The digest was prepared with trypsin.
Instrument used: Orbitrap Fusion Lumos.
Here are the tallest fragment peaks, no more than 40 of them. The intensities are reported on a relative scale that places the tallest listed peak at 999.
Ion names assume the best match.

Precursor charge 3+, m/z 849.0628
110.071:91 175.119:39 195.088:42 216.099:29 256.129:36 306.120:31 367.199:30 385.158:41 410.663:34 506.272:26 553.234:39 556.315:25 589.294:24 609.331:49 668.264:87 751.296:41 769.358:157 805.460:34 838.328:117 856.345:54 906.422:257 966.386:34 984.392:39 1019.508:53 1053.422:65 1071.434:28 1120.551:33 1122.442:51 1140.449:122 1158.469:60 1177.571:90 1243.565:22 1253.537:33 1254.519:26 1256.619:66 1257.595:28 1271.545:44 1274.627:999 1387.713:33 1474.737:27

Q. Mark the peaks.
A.
- 175.119: y1 +R
- 609.331: y5
- 769.358: y6 +C(cam)
- 906.422: y7 +H
- 1019.508: y8 +L
- 1120.551: y9 +T
- 1177.571: y10 +G
- 589.294: y10(2+)
- 1274.627: y11 +P
- 1387.713: y12 +L
- 1474.737: y13 +S
- 195.088: b2 +HG
- 553.234: b5 +ETQ
- 668.264: b6 +D
- 385.158: b7(2+) +T
- 856.345: b8 +S
- 984.392: b9 +Q
- 1071.434: b10 +S
- 1158.469: b11 +S
- 1271.545: b12 +L
- 1256.619: y11-18
- 1257.595: y11-17
- 306.120: b3-18
- 751.296: b7-18
- 838.328: b8-18
- 966.386: b9-18
- 1053.422: b10-18
- 1140.449: b11-18
- 1253.537: b12-18
- 1254.519: b12-17
- 216.099: internal SQ
- 256.129: internal PGT
- 506.272: internal PGTLH
- 110.071: imm(H)

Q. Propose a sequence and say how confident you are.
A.
* HGETQDTSQSSLPGTLHC(cam)YTGIR (confidence 99%)

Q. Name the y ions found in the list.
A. y1, y5, y6, y7, y8, y9, y10, y11, y12 and y13.

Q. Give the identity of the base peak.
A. Assignment for m/z 1274.627: y11, i.e. the last 11 residues (PGTLHCYTGIR), charge 1+.

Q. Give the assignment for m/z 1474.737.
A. Peak m/z 1474.737 -> y13: the last 13 residues (SLPGTLHCYTGIR), charge 1+.

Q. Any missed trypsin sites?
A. Missed sites: 0.